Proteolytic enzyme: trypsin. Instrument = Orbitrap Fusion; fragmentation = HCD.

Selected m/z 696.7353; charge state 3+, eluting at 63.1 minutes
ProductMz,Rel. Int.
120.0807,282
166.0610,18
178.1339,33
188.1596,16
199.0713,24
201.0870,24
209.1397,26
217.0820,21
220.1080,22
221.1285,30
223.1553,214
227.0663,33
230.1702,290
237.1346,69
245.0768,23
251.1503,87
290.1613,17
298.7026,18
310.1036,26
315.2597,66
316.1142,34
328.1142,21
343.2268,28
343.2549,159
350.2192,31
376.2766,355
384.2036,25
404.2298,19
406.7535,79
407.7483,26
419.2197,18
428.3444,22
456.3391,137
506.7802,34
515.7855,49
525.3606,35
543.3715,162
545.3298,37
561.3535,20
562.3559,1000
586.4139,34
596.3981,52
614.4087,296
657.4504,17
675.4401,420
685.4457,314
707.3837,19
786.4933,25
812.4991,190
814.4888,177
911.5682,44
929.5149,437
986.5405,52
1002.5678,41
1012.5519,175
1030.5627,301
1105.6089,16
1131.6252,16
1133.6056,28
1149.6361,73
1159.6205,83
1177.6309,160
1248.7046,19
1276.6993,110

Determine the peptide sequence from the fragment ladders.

At charge 3+, a precursor m/z of 696.7353 gives a neutral mass of 2087.184 Da.

The y ions, taken from the C-terminus, build up from water plus a proton (19.018):
y1 376.2766: +357.2588 = K(+229.16)
y2 562.3559: +186.0793 = W
y3 675.4401: +113.0842 = L/I
y4 812.4991: +137.0590 = H
y5 911.5682: +99.0691 = V
From the last y ion to the intact peptide (MH+): 1176.62 = an unassigned stretch

The b series goes from the N-terminus, and its starting value is a proton (1.007):
b1 343.2549: +342.2476 = L/I with the terminal +229.16
b2 456.3391: +113.0842 = L/I
b3 543.3715: +87.0324 = S
b4 614.4087: +71.0372 = A
b5 685.4457: +71.0370 = A
b6 814.4888: +129.0431 = E
b7 929.5149: +115.0261 = D
b8 1030.5627: +101.0478 = T
b9 1177.6309: +147.0682 = F
b10 1276.6993: +99.0684 = V

The match is the peptide (+229.16)-LLSAAEDTFVHIWK(+229.16). Its calculated mass is 2087.182 Da. The masses do not tell L from I, so that choice is not read from the ladders.

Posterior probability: 99%
Matched peaks: 376.2766 [y1], 562.3559 [y2], 675.4401 [y3], 812.4991 [y4], 406.7535 [y4 2+], 911.5682 [y5], 343.2549 [b1], 456.3391 [b2], 543.3715 [b3], 614.4087 [b4], 685.4457 [b5], 814.4888 [b6], 929.5149 [b7], 1030.5627 [b8], 1177.6309 [b9], 1276.6993 [b10], 707.3837 [b11 2+], 545.3298 [y2-NH3], 525.3606 [b3-H2O], 596.3981 [b4-H2O], 1012.5519 [b8-H2O], 1159.6205 [b9-H2O], 315.2597 [a1], 428.3444 [a2], 586.4139 [a4], 657.4504 [a5], 786.4933 [a6], 1002.5678 [a8], 1149.6361 [a9], 1248.7046 [a10], 199.0713 [int(DT-H2O)], 201.0870 [int(AE)], 209.1397 [int(VH-CO)], 217.0820 [int(DT)], 223.1553 [int(HI-CO)], 227.0663 [int(ED-H2O)], 237.1346 [int(VH)], 245.0768 [int(ED)], 251.1503 [int(HI)], 316.1142 [int(AED)], 350.2192 [int(VHI)], 384.2036 [int(FVH)], 120.0807 [immonium F], 230.1702 [tag ion]